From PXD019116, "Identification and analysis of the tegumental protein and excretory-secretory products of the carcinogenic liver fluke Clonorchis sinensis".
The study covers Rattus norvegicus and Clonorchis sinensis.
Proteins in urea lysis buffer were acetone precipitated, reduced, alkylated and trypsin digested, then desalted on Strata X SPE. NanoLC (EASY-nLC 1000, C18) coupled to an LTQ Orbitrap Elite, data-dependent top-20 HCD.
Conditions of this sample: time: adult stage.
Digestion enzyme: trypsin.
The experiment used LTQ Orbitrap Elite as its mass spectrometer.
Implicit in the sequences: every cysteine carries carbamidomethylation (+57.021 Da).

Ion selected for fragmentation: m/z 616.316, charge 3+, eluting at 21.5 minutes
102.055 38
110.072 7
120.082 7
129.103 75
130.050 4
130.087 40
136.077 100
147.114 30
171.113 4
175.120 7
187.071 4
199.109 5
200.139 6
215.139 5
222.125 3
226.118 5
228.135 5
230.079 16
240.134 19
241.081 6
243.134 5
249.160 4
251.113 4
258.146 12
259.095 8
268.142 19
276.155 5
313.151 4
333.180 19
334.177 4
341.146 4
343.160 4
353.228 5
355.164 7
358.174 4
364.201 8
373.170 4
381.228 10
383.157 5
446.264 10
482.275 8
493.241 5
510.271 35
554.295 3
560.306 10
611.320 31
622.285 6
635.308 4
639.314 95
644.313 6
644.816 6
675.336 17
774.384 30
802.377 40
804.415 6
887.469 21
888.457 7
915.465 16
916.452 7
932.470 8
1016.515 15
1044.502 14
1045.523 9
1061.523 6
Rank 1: [Gln->pyro-Glu]-QRIEEYLEKDNLGEK
Certainty: confident
PTMs: cyclisation to pyroglutamate on the N-terminus
Share of listed intensity explained: 86%
Bond coverage: 13 of 14
Source protein: Uncharacterized protein (CSKR_200262, Q8MXC3)
Residues: 54-68
Organism: Clonorchis sinensis
Precursor neutral mass: 1845.926 Da
Order not fixed by the main ion series: Q1-R2
Interpreted peaks:
102.055 38 imm. E
110.072 7 ?
120.082 7 ?
129.103 75 y1-H2O
130.050 4 ?
130.087 40 y1-NH3
136.077 100 imm. Y
147.114 30 y1
171.113 4 LG internal
175.120 7 ?
187.071 4 GE internal
199.109 5 ?
200.139 6 NL-CO internal
215.139 5 IE-CO internal
222.125 3 ?
226.118 5 ?
228.135 5 NL internal
230.079 16 DN internal
240.134 19 ?
241.081 6 EE-H2O internal
243.134 5 IE internal
249.160 4 ?
251.113 4 b2-NH3
258.146 12 y2-H2O
259.095 8 EE internal
268.142 19 b2
276.155 5 y2
313.151 4 ?
333.180 19 y3
334.177 4 ?
341.146 4 ?
343.160 4 ?
353.228 5 a3
355.164 7 ?
358.174 4 KDN internal
364.201 8 b3-NH3
373.170 4 ?
381.228 10 b3
383.157 5 ?
446.264 10 y4
482.275 8 a4
493.241 5 b4-NH3
510.271 35 b4
554.295 3 ?
560.306 10 y5
611.320 31 a5
622.285 6 b5-NH3
635.308 4 b10-H2O(2+)
639.314 95 b5
644.313 6 b10(2+)
644.816 6 b10(2+)+i
675.336 17 y6
774.384 30 a6
802.377 40 b6
804.415 6 ?
887.469 21 a7
888.457 7 ?
915.465 16 b7
916.452 7 ?
932.470 8 y8
1016.515 15 a8
1044.502 14 b8
1045.523 9 ?
1061.523 6 ?